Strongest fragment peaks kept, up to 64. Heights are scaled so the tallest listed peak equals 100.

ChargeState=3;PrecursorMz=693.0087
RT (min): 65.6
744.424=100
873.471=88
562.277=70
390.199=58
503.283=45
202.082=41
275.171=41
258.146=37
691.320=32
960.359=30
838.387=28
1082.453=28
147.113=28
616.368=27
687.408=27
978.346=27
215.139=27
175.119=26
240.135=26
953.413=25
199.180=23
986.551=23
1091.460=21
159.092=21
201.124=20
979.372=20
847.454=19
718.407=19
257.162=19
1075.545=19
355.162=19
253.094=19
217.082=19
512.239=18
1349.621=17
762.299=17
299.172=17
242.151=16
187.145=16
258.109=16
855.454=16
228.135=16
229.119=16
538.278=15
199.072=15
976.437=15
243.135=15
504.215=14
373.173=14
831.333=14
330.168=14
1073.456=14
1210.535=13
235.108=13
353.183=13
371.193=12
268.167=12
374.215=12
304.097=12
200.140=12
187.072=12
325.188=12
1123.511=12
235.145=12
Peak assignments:
- y1 +K, 147.113
- y2 +Q, 275.171
- y3 +D, 390.199
- y4 +I, 503.283
- y5 +L, 616.368
- y6 +A, 687.408
- y7 +G, 744.424
- y8 +E, 873.471
- y9 +I, 986.551
- b3 +MGD, 304.097
- b5 +TV, 504.215
- b7 +EE, 762.299
- b10 +SEL, 1091.460
- y2-H2O, 257.162
- y2-NH3, 258.146
- y3-NH3, 373.173
- y8-H2O, 855.454
- b9-H2O, 960.359
- b10-H2O, 1073.456
- int(EG), 187.072
- int(DT-H2O), 199.072
- int(TV), 201.124
- int(EL-CO), 215.139
- int(DT), 217.082
- int(VE), 229.119
- int(GAL), 242.151
- int(EL), 243.135
- int(EGA), 258.109
- int(TVE), 330.168
- int(IEGA), 371.193
Putative IDs:
- MGDTVEESELIEGALIDQK: high
Mods: none
Calculated monoisotopic mass: 2075.9933 Da
Precursor error: +5.3 ppm
Bonds covered: 12 of 18
Neutral mass: 2076.004 Da
Order not fixed by the main ion series: M1-D3, T4-V5, S8-L10

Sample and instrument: For digestion, trypsin was used. Spectra were acquired by HCD fragmentation.